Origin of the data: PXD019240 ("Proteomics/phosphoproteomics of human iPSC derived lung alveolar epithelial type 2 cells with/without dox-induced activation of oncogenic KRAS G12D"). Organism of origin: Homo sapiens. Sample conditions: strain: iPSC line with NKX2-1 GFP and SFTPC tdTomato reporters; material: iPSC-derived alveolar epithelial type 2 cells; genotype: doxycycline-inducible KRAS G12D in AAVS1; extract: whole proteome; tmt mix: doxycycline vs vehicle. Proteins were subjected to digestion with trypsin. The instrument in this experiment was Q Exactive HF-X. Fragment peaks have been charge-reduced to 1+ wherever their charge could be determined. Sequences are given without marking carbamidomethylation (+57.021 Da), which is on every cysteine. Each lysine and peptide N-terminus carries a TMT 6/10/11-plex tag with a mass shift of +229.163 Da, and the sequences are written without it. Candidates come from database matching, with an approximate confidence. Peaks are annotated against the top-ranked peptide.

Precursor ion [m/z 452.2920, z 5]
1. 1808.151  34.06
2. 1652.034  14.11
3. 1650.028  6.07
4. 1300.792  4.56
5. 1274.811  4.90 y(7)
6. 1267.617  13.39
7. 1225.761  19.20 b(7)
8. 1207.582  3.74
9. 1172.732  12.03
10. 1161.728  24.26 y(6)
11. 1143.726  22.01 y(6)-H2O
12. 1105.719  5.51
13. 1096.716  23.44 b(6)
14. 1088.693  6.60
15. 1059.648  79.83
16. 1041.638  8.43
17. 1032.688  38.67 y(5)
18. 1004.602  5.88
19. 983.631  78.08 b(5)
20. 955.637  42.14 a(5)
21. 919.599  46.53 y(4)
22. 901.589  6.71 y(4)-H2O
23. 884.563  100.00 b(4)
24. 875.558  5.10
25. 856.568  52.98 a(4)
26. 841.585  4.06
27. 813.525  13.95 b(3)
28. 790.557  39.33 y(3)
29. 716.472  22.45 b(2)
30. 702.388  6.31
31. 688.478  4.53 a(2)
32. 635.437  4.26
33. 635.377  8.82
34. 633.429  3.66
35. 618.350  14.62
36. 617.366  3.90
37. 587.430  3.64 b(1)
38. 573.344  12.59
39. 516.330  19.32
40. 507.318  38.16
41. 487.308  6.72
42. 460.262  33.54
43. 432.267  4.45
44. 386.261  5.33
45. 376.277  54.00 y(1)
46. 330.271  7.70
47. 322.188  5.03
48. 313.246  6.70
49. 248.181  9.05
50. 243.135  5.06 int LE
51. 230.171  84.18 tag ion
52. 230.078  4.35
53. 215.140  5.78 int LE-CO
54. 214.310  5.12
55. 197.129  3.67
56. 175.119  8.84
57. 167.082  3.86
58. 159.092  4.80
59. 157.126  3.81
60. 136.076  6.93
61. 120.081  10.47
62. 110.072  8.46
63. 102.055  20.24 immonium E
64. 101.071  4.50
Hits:
- KEPAVLELEGKK: 99%
Molecular formula: C92[13C]16H185N19[15N]4O27; Precursor error: +0.3 ppm; Backbone bonds with an ion: 10 of 11; Source protein: Adenylyl cyclase-associated protein 1 (CAP1, Q01518); Protein positions: 317-328; Neutral mass: 2256.424 Da